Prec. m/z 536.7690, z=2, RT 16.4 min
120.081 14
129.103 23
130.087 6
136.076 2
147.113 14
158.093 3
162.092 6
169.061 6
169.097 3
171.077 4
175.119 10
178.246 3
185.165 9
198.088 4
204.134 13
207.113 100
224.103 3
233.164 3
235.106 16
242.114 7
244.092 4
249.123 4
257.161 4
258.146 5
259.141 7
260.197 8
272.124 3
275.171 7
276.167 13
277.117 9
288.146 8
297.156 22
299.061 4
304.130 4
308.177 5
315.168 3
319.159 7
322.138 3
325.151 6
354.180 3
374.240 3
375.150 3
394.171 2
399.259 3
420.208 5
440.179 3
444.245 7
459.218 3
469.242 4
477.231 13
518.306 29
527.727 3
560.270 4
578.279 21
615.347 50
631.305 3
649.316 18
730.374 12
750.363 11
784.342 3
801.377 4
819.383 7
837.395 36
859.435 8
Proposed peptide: EGGVDPGSVQK
Reliability: high, 99%
Chemical formula: C44H73N13O18 | Calculated monoisotopic mass: 1071.5197 Da | Precursor mass error: +3.5 ppm | Bond coverage: 6 of 10 | Neutral mass: 1071.523 Da | Residues the ladder does not order: E1-G3, P6-S8
Marked peaks: {"147.113": "y1", "275.171": "y2", "374.240": "y3", "615.347": "y6", "308.177": "y6(2+)", "730.374": "y7", "244.092": "b3", "129.103": "y1-H2O", "130.087": "y1-NH3", "257.161": "y2-H2O", "258.146": "y2-NH3", "444.245": "y4-NH3", "169.061": "b2-H2O", "325.151": "b4-H2O", "440.179": "b5-H2O"}
Probable co-eluting peptide: SFSTATGTDGK [z=2] - y2 204.134, b2 235.106, y3 319.159, b3 322.138, y4 420.208, y5 477.231, y6 578.279, y7 649.316, y8 750.363, y9 837.395

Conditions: This one is from Moorella thermoacetica ATCC 39073. Conditions of this sample: strain: ATCC 39073. Protein cleavage by trypsin. MS/MS on Orbitrap Fusion Lumos, fragmentation by HCD.